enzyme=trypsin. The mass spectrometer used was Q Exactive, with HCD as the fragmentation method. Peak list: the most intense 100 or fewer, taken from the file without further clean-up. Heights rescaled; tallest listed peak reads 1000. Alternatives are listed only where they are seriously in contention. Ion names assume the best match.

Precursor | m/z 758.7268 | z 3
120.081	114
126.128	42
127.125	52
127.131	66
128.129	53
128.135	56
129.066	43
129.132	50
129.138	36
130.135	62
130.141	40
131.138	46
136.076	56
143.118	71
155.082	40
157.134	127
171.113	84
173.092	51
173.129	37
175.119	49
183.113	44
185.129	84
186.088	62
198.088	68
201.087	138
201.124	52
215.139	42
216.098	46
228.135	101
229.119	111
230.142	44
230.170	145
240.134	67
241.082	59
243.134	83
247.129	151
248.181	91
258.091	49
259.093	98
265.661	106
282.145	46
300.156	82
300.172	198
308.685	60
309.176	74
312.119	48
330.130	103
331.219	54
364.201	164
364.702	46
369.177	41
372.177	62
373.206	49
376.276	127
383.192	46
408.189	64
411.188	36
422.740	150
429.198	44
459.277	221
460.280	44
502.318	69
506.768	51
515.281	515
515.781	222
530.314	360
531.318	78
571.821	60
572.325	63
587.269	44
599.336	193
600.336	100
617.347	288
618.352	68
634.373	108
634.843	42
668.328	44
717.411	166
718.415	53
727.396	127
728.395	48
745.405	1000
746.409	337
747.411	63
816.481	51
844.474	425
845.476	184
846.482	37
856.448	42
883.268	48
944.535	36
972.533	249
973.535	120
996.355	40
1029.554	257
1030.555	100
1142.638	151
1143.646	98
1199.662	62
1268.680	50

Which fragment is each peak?
745.405 = b5, 844.474 = b6, 530.314 = b3, 746.409 = b5 iso1, 617.347 = b4, 1029.554 = b8, 972.533 = b7, 459.277 = b2, 599.336 = b4-H2O, 845.476 = b6 iso1, 717.411 = a5, 247.129 = y2, 1142.638 = b9, 230.170 = cleaved tag, 201.087 = int. EA, 157.134 = int. AL-CO, 727.396 = b5-H2O, 973.535 = b7 iso1, 229.119 = y2-H2O, 330.130 = int. EEA, 228.135 = int. QV, 1030.555 = b8 iso1, 600.336 = b4-H2O iso1, 259.093 = int. EE, 1143.646 = b9 iso1, 185.129 = int. AL, 171.113 = int. GL, 243.134 = int. LE, 300.156 = y3-H2O, 531.318 = b3 iso1, 143.118 = int. GL-CO, 502.318 = a3, 618.352 = b4 iso1, 198.088 = int. SQ-H2O, 127.131 = tag reporter, 747.411 = b5 iso2, 186.088 = int. QG, 130.135 = tag reporter, 372.177 = int. LEE, 1199.662 = b10, 241.082 = int. EE-H2O, 128.135 = tag reporter, 331.219 = b1, 718.415 = a5 iso1, 128.129 = tag reporter, 201.124 = int. SL, 127.125 = tag reporter, 816.481 = a6, 173.092 = int. EA-CO, 1268.680 = b11-H2O, 129.132 = tag reporter, 312.119 = int. EEA-H2O, 728.395 = b5-H2O iso1, 216.098 = int. SQ, 131.138 = tag reporter, 460.280 = b2 iso1, 183.113 = int. SL-H2O, 429.198 = y4-H2O, 215.139 = int. LE-CO, 126.128 = tag reporter, 130.141 = tag reporter, 846.482 = b6 iso2, 173.129 = int. SL-CO, 129.138 = tag reporter, 944.535 = a7

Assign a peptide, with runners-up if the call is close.
[TMT6plex]-TQASQVQGLGSLEEAVEALD (prob. 99%)

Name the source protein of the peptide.
Rho GTPase-activating protein 4 (ARHGAP4, P98171), residues 294 to 313.